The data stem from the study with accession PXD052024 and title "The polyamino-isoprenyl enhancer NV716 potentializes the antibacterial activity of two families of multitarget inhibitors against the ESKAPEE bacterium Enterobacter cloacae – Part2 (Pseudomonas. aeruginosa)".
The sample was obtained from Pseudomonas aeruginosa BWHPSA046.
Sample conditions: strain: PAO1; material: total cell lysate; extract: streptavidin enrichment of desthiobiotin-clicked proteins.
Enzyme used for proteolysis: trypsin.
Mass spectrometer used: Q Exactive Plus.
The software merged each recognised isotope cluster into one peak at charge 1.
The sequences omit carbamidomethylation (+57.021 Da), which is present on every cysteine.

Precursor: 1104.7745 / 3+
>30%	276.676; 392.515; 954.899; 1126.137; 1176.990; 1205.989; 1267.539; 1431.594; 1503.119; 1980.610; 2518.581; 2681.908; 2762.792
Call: GSYGSGGSSYGSGGGSYGSGGGGGGHGSYGSGSSSGGYR
Estimated probability: 0.60
Observed mass: 3311.302 Da
Explained peaks: {"1176.990": "y28^2", "1503.119": "y36^2"}